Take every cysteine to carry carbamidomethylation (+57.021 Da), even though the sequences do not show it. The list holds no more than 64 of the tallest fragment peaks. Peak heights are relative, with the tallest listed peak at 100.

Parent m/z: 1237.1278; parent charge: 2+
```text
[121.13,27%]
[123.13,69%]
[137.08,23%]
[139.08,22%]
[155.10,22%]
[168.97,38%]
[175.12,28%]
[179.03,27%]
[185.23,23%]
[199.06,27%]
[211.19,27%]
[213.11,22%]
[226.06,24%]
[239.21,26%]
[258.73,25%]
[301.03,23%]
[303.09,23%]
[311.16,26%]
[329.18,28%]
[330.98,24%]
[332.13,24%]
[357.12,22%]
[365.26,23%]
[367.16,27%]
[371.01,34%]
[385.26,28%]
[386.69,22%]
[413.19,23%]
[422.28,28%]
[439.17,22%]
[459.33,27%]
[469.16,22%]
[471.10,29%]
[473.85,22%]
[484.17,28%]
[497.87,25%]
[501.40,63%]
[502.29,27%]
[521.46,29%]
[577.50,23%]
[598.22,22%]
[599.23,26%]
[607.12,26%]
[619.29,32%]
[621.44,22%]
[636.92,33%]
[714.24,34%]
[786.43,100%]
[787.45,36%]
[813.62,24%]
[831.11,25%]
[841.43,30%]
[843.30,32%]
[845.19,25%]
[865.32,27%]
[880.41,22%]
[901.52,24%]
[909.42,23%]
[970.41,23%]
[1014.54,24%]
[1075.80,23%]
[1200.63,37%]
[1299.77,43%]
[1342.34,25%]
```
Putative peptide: VMSMVDSVLLVVDALDGPMPQTR, probable, 90%
Mods: none
Elemental formula: C106H181N27O34S3
Calculated monoisotopic mass: 2472.2426 Da
Error: -0.6 ppm
Bond coverage: 7 of 22
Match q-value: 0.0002
From protein: Large ribosomal subunit assembly factor BipA (bipA, P57508)
Precursor neutral mass: 2472.241 Da
Order not shown by the fragments: V1-V11, D13-A14, G17-M19, P20-T22
Annotated peaks: 175.12 -> y1, 213.11 -> b2-H2O, 501.40 -> y4, 502.29 -> y4 isotope, 786.43 -> y7, 787.45 -> y7 isotope, 901.52 -> y8, 1014.54 -> y9, 1200.63 -> y11, 1299.77 -> y12

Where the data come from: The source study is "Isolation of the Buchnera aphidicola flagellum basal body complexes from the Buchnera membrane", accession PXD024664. Sample organism: Buchnera aphidicola str. APS (Acyrthosiphon pisum). Sample details: strain: APS (symbiont of Acyrthosiphon pisum); material: Buchnera cells isolated from pea aphids; host: Acyrthosiphon pisum line LSR1, 4th instar. Digestion protease: trypsin. Instrument of acquisition: Orbitrap Fusion. Fragment masses are of low resolution, good to about 0.5 m/z.